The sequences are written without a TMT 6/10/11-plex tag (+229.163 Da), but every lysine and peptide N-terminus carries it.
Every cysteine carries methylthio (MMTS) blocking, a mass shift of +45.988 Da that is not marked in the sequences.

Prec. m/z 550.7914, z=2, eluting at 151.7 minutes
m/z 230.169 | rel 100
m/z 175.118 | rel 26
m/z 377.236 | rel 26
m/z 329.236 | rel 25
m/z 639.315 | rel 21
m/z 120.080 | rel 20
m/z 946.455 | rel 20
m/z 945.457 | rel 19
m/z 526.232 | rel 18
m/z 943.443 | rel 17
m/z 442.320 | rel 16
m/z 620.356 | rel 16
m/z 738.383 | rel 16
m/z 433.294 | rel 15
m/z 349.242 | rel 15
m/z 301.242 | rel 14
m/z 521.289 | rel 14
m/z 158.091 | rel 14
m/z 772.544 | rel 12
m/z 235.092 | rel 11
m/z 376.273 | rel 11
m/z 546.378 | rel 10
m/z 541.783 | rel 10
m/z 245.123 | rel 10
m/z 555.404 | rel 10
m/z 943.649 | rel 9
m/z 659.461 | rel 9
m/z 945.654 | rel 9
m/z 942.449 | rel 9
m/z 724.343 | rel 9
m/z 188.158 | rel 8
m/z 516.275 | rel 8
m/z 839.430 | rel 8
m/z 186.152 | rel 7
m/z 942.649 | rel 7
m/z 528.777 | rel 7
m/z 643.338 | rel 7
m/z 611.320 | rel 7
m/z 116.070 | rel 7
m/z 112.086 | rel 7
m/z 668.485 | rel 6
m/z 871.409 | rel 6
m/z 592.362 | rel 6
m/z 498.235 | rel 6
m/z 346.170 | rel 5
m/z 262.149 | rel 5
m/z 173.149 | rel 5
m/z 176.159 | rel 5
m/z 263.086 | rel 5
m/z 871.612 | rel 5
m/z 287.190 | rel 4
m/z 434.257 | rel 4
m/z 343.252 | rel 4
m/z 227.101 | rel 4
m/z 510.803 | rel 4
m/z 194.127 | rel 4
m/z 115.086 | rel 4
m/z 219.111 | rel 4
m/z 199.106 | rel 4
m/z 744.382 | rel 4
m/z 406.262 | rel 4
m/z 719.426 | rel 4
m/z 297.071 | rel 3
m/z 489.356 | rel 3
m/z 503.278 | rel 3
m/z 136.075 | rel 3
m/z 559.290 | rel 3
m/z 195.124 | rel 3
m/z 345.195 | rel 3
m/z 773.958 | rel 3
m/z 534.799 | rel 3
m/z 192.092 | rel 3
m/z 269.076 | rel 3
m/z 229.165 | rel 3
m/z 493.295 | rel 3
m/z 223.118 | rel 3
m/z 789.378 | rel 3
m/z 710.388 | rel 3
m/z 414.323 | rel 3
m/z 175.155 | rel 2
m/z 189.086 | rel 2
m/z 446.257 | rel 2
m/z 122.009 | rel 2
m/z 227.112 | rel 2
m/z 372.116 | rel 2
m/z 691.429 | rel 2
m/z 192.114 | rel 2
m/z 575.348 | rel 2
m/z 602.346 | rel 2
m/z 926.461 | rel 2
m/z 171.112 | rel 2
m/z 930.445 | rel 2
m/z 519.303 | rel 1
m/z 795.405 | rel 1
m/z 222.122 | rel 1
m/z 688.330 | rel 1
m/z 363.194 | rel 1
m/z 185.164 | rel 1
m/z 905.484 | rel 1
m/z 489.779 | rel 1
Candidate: FCLVTSR (prob. 0.98)
Mods: only the fixed ones | Elemental formula: C45[13C]4H82N11[15N]O12S2 | Mass error: -3.5 ppm | Backbone bonds with an ion: 6 of 6 | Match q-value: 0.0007 | Observed mass: 1099.568 Da | Order not shown by the fragments: none
Assigned peaks: 175.12 (y1); 262.15 (y2); 363.19 (y3); 575.35 (y5); 724.34 (y6); 377.24 (b1); 526.23 (b2); 639.32 (b3); 738.38 (b4); 839.43 (b5); 926.46 (b6); 158.09 (y1-NH3); 245.12 (y2-NH3); 346.17 (y3-NH3); 349.24 (a1); 498.24 (a2); 611.32 (a3); 710.39 (a4); 541.78 (parent-H2O^2+); 112.09 (imm R-NH3); 120.08 (imm F); 230.17 (tag ion)

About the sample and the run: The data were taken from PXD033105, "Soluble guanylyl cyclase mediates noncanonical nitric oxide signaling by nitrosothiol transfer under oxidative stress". The study covers Mus musculus and Rattus norvegicus. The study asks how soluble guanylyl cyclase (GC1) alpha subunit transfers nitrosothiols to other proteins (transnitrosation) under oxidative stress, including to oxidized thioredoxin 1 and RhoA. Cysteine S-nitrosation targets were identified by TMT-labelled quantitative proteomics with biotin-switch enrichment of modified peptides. The digesting enzyme was trypsin. The experiment used Q Exactive HF as its mass spectrometer.